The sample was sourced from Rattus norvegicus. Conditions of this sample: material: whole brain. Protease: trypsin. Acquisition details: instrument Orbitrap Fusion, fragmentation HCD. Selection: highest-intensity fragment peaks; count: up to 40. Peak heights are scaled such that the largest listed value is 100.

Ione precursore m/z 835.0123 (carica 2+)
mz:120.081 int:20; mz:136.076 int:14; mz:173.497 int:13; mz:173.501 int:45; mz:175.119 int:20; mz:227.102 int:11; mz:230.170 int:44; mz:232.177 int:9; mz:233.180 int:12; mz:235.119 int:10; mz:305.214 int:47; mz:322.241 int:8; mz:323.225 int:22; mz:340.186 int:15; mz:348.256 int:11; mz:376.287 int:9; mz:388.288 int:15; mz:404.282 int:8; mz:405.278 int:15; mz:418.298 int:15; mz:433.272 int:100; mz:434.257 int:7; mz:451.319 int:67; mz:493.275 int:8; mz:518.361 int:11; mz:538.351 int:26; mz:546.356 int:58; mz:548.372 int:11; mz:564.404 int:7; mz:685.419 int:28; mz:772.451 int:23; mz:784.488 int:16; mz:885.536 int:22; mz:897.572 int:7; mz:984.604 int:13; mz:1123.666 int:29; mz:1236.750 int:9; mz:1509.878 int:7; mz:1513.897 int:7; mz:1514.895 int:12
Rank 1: [TMTpro]-QLPEIVFSK[TMTpro], confident, 99%
Chemical formula: C66[13C]14H131N13[15N]4O20; Mass error: -0.4 ppm; Explained intensity: 62%; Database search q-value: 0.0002; Protein: Protein GPR107 (Gpr107, D3ZWZ9); Protein positions: 139-147
Fragment annotation:
* 433.272 = b1
* 451.319 = y1
* 546.356 = b2
* 305.214 = intact tag
* 1123.666 = y7
* 685.419 = y3
* 538.351 = y2
* 772.451 = b4
* 885.536 = b5
* 120.081 = Imm-F
* 784.488 = y4
* 340.186 = int. LPE
* 405.278 = a1
* 984.604 = b6
* 518.361 = a2
* 227.102 = int. PE
* 1236.750 = y8
* 897.572 = y5